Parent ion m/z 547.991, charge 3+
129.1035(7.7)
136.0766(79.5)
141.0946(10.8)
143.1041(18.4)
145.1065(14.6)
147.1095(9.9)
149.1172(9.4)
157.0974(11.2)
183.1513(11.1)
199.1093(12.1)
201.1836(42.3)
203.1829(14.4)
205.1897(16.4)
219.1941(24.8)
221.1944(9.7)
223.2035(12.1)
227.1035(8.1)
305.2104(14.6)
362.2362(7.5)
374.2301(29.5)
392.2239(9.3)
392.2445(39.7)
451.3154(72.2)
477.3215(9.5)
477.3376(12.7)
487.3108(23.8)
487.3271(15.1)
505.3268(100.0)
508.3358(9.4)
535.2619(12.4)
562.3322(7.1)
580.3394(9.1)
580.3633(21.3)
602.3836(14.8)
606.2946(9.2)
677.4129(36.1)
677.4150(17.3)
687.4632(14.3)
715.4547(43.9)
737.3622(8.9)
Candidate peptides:
#1 (itraq8)-SLPIYSPEK(itraq8) (prob. 0.99)
Modified residues: an iTRAQ 8-plex tag on the N-terminus and an iTRAQ 8-plex tag on K9
Elemental formula: C62[13C]14H124N16[15N]2O21
Calculated monoisotopic mass: 1640.9599 Da
Share of listed intensity explained: 56%
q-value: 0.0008
Protein: Myosin IB (MYO1B, A0ABI7ZRF9)
Residues: 95-103
Organism: Felis catus
Neutral mass: 1640.951 Da
Stretches of unproven order: Y5-S6
Assigned peaks: 505.33 (b2), 136.08 (Imm-Y), 451.32 (y1), 715.45 (b4), 392.24 (b1), 677.41 (y3), 487.31 (b2-18), 580.36 (y2), 602.38 (b3), 305.21 (whole tag), 477.34 (a2), 199.11 (PE-28 internal), 227.10 (PE internal)

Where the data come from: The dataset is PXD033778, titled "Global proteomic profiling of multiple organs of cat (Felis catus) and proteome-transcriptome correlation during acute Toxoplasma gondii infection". Organism: Felis catus. Sample conditions: time: 7 days post-infection. Enzyme used for proteolysis: trypsin. Data acquired on TripleTOF 5600.